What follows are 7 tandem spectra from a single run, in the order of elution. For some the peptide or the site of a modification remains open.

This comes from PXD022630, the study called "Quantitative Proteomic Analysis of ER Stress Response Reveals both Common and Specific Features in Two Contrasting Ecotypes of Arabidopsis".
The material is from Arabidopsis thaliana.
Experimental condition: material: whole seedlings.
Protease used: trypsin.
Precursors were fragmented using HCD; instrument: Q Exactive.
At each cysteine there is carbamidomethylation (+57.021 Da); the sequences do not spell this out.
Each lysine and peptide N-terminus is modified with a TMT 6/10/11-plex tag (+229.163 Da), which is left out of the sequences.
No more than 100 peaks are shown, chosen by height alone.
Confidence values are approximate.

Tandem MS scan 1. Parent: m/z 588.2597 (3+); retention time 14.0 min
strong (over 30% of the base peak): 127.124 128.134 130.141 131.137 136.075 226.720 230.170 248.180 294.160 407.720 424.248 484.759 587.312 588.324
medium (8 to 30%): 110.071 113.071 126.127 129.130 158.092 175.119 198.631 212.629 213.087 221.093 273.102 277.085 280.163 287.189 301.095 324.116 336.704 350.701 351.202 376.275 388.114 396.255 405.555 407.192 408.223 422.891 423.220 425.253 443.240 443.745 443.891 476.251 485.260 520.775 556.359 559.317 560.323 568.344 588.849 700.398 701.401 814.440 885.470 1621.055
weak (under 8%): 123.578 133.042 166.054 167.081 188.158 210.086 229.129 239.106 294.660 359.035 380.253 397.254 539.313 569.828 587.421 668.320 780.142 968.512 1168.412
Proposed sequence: none found
Neutral mass: 1761.757 Da

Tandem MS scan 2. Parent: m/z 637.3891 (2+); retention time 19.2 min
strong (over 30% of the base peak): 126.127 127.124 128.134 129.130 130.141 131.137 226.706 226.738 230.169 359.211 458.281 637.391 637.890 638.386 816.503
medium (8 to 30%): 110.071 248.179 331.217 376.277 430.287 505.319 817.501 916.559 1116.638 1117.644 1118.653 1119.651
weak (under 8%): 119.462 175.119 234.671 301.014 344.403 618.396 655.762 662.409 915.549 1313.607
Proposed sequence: EVPTIEK
Probability: 0.90
Chemical formula: C52[13C]8H102N10[15N]2O17
Neutral mass: 1272.764 Da
Residues the ladder does not order: P3-T4
Fragment annotation:
mz,ion
126.13,reporter
127.12,reporter
128.13,reporter
129.13,reporter
130.14,reporter
131.14,reporter
230.17,tag ion
331.22,a1
359.21,b1
376.28,y1
430.29,a2
458.28,b2
505.32,y2
618.40,y3
637.39,precursor^2
637.89,precursor^2 isotope
638.39,precursor^2 2nd isotope
816.50,y5
817.50,y5 isotope

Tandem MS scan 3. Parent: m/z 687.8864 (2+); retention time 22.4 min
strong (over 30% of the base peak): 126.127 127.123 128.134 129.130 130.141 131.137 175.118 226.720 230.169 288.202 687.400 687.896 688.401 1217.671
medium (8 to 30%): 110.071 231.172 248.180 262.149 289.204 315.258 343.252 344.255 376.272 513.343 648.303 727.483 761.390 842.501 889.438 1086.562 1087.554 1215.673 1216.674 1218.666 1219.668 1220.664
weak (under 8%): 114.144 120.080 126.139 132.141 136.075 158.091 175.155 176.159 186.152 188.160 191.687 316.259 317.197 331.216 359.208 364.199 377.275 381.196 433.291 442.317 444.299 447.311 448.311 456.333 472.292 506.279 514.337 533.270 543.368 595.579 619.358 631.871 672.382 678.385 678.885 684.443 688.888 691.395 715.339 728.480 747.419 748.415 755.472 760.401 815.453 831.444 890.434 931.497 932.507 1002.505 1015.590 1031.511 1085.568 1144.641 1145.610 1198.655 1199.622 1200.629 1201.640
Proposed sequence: STDDLQIVVR
Probability: 0.85
Alternative assignments: other (0.15)
Chemical formula: C56[13C]4H104N15[15N]O20
Organism: Arabidopsis thaliana
Neutral mass: 1373.758 Da
Residues the ladder does not order: T2-D3
Fragment annotation:
mz,ion
126.13,reporter
127.12,reporter
128.13,reporter
129.13,reporter
130.14,reporter
131.14,reporter
132.14,reporter isotope
158.09,y1-NH3
175.12,y1
230.17,tag ion
231.17,tag ion isotope
317.20,b1
533.27,b3
648.30,b4
678.89,precursor-H2O^2
687.90,precursor^2
688.40,precursor^2 isotope
727.48,y6
728.48,y6 isotope
761.39,b5
842.50,y7
889.44,b6
890.43,b6 isotope
1002.51,b7
1200.63,b9
1201.64,b9 isotope

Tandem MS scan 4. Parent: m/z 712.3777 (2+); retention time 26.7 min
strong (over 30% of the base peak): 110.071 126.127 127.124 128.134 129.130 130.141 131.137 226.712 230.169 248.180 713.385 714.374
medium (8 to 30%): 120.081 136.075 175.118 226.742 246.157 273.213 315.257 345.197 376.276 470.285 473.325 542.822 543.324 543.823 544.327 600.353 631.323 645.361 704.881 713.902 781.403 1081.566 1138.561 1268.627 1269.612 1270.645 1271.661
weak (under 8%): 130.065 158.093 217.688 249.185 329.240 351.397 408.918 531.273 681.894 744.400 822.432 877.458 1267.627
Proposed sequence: unidentified
Neutral mass: 1422.741 Da

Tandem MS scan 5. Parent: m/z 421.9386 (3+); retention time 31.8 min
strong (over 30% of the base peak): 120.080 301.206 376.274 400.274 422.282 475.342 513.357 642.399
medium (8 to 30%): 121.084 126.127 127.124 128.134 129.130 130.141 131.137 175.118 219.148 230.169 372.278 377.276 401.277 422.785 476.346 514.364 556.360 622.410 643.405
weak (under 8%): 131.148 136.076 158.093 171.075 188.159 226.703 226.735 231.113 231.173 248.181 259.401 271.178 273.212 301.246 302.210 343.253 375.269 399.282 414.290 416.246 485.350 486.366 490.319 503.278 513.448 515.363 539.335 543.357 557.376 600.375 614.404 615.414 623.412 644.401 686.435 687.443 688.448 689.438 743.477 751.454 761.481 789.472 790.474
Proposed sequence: AVIEFVK
Probability: 0.90
Chemical formula: C55[13C]8H104N10[15N]2O14
Neutral mass: 1262.794 Da
Residues the ladder does not order: none
Fragment annotation:
mz,ion
120.08,imm(F)
121.08,imm(F) isotope
126.13,reporter
127.12,reporter
128.13,reporter
129.13,reporter
130.14,reporter
131.14,reporter
131.15,reporter
230.17,tag ion
231.17,tag ion isotope
273.21,a1
301.21,b1
302.21,b1 isotope
372.28,a2
376.27,y1
377.28,y1 isotope
400.27,b2
401.28,b2 isotope
475.34,y2
476.35,y2 isotope
513.36,b3
514.36,b3 isotope
515.36,b3 2nd isotope
614.40,a4
615.41,a4 isotope
622.41,y3
623.41,y3 isotope
642.40,b4
643.41,b4 isotope
644.40,b4 2nd isotope
751.45,y4
761.48,a5
789.47,b5
790.47,b5 isotope

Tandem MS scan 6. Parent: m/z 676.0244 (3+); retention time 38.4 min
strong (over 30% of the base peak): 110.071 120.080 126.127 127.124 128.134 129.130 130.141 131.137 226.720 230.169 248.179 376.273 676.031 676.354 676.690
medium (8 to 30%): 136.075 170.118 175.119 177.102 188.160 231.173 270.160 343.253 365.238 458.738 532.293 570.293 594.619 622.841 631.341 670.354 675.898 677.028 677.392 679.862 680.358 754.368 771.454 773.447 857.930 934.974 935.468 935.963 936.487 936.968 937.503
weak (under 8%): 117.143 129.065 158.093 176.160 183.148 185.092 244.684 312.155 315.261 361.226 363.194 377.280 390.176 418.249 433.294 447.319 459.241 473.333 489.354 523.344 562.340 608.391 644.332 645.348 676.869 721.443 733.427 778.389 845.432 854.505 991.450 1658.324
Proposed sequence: unassigned
Neutral mass: 2025.051 Da

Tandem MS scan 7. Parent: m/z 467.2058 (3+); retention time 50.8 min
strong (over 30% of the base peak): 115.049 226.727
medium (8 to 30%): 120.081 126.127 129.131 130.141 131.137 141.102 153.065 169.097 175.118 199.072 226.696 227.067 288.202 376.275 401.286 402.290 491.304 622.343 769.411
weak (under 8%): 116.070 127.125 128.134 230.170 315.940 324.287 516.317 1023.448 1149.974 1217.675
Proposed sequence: unknown
Neutral mass: 1398.596 Da